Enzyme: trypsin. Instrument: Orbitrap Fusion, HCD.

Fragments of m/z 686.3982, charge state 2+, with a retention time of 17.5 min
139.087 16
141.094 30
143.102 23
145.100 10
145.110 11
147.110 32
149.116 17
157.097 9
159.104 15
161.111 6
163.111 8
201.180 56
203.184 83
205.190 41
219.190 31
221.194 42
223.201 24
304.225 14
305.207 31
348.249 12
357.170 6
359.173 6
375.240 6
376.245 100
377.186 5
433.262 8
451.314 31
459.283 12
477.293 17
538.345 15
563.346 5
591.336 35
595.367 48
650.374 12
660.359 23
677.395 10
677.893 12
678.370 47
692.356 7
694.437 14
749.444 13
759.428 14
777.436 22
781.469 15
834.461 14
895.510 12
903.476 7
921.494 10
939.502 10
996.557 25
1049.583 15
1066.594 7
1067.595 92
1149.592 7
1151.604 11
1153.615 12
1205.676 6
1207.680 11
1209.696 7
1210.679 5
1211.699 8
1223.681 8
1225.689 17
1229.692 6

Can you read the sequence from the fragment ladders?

The precursor ion at m/z 686.3982 carries charge 2+, so its neutral mass is 1370.782 Da.

y ions, from the C-terminus, starting at water plus a proton (19.018):
y1 451.314: +432.296 = K(+304.21)
y2 538.345: +87.031 = S
y3 595.367: +57.022 = G
y4 694.437: +99.070 = V
y5 781.469: +87.032 = S
y6 895.510: +114.041 = N
y7 996.557: +101.047 = T
Gap from the last y ion to MH+: 375.23 = A with the terminal +304.21

b ladder (N-terminus first), start = proton (1.007):
b1 376.245: +375.238 = A with the terminal +304.21
b2 477.293: +101.048 = T
b3 591.336: +114.043 = N
b4 678.370: +87.034 = S
b5 777.436: +99.066 = V
b6 834.461: +57.025 = G
b7 921.494: +87.033 = S
Subtract the last b ion from the whole peptide (MH+, less water): 432.28 = K(+304.21)

Sequence matched: (itraq8)-ATNSVGSK(itraq8) (theoretical mass 1370.798 Da).

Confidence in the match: 99%
Identified fragments:
ion	m/z
y1	451.314
y2	538.345
y3	595.367
y4	694.437
y5	781.469
y6	895.510
y7	996.557
b1	376.245
b2	477.293
b3	591.336
b4	678.370
b5	777.436
b6	834.461
b7	921.494
b2-H2O	459.283
b4-H2O	660.359
b5-H2O	759.428
b7-H2O	903.476
a1	348.249
a3	563.346
a4	650.374
a5	749.444
prec-H2O(2+)	677.395
prec-NH3(2+)	677.893